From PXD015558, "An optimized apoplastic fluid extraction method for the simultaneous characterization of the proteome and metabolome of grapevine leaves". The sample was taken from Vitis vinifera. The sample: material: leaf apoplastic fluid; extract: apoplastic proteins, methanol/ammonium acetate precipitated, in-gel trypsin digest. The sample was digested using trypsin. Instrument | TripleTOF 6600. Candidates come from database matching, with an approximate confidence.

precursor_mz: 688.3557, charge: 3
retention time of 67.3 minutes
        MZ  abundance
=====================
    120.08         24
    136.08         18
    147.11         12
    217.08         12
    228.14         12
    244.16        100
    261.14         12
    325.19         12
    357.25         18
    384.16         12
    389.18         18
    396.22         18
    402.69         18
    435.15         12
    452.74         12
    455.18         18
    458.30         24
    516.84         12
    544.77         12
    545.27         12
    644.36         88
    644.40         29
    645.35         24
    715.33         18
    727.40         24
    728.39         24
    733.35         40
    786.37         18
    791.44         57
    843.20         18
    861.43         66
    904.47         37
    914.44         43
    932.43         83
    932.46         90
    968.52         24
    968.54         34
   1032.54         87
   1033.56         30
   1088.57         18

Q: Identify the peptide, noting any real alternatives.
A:
- TN[Deamidated]GAGAFLAGAVGALM[Oxidation]ADTLPK (0.95)

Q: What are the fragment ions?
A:
mz,ion
120.08,Imm-F
147.11,y1
217.08,b2
228.14,int GAV
244.16,y2
357.25,y3
384.16,b5-H2O
389.18,int GALM[Oxidation]
435.15,int M[Oxidation]ADT
452.74,y8²⁺
455.18,b6-H2O
458.30,y4
644.36,y6
645.35,y6 13C
715.33,b8-H2O
727.40,y7-CH4SO
733.35,b8
786.37,b9-H2O
861.43,b10
904.47,y8
914.44,b11-H2O
932.46,b11
968.54,y10-CH4SO
1032.54,y10
1088.57,b13

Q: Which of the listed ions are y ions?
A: y1, y2, y3, y4, y6, y8 and y10.

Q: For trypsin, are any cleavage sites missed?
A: None present.

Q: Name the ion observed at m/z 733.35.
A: That's b8 at m/z 733.35, in other words the first 8 residues (TNGAGAFL), charge 1+.